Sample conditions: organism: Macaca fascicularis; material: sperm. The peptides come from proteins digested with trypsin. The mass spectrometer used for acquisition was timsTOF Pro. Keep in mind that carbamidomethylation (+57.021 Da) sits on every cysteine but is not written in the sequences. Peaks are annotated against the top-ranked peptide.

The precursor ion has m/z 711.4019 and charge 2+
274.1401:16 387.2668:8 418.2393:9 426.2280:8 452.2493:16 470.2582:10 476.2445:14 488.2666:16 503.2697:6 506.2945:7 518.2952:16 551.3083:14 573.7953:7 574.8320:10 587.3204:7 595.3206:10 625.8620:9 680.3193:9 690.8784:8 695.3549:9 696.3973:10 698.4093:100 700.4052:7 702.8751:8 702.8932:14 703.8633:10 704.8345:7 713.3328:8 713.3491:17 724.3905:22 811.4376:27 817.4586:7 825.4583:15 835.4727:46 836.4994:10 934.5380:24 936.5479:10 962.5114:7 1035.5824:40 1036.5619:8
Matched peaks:
y3 +VLR 387.2668
y6 +PVD 698.4093
y7 +H 835.4727
y7^2 418.2393
y8 +V 934.5380
y9 +T 1035.5824
y9^2 518.2952
y10^2 +L 574.8320
b3 +TAT 274.1401
b5 +LT 488.2666
b7 +VH 724.3905
y7-H2O 817.4586
b5-H2O 470.2582
a7 696.3973
prec-NH3^2 702.8932
Assignment: TATLTVHPVDVLR - 0.99
Modifications: none
Chemical formula: C63H108N18O19
Mass error: -10.2 ppm
Explained intensity: 57%
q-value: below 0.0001
Order not shown by the fragments: T1-T3, P8-D10, V11-R13